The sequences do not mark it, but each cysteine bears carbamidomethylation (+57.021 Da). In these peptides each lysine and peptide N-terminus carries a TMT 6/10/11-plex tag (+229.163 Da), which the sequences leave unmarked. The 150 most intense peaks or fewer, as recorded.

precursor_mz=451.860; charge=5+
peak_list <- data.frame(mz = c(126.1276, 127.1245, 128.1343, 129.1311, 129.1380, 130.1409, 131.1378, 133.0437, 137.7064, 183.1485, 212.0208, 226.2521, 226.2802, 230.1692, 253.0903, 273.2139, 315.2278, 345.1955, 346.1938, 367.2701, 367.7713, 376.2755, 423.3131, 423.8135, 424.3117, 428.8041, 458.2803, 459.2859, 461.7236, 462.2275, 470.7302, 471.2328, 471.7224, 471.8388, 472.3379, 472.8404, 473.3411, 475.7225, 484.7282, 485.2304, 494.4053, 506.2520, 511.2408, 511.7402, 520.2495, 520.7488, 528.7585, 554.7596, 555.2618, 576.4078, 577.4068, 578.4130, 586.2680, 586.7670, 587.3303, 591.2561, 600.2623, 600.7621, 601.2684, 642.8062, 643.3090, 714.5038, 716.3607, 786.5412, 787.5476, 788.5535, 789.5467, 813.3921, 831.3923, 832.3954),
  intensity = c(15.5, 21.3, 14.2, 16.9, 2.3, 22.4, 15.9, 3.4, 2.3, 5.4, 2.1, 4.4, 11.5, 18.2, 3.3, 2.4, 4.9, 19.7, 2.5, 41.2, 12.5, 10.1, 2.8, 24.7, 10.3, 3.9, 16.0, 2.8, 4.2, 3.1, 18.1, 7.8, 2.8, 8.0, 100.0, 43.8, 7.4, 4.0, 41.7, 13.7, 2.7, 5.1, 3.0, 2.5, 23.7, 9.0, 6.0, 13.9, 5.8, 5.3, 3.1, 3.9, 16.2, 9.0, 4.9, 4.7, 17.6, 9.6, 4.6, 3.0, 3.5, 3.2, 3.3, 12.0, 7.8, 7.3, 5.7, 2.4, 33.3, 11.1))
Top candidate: DLEEDHACIPIKK 0.99
Monoisotopic mass: 2254.2600 Da
Backbone bonds with an ion: 11 of 12
Protein match: Elongation factor 2 (EEF2, P13639)
Residues: 560-572
Neutral mass: 2254.264 Da
Residues whose order the peaks leave open: none
Fragment annotation: 376.28 -> y1, 367.27 -> y2(2+), 423.81 -> y3(2+), 472.34 -> y4(2+), 315.23 -> y4(3+), 345.20 -> b1, 458.28 -> b2, 716.36 -> b4, 831.39 -> b5, 484.73 -> b6(2+), 520.25 -> b7(2+), 600.26 -> b8(2+), 475.72 -> b6-H2O(2+), 511.24 -> b7-H2O(2+), 591.26 -> b8-H2O(2+), 253.09 -> int. DH, 133.04 -> immonium C(cam), 230.17 -> tag ion, 126.13 -> tag reporter, 127.12 -> tag reporter, 128.13 -> tag reporter, 129.13 -> tag reporter, 129.14 -> tag reporter, 130.14 -> tag reporter, 131.14 -> tag reporter, 367.77 -> y2(2+) iso1, 424.31 -> y3(2+) iso1, 459.29 -> b2 iso1, 472.84 -> y4(2+) iso1, 473.34 -> y4(2+) iso2, 485.23 -> b6(2+) iso1, 511.74 -> b7-H2O(2+) iso1, 520.75 -> b7(2+) iso1, 600.76 -> b8(2+) iso1, 601.27 -> b8(2+) iso2, 832.40 -> b5 iso1

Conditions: The biological source of the sample is Homo sapiens. Recorded for this sample: strain: SaOS-2; material: osteosarcoma cells; tmt mix: MST4 overexpression and empty vector control, three replicates each. Proteins were proteolysed with trypsin. Instrument: Orbitrap Fusion; fragmentation: HCD.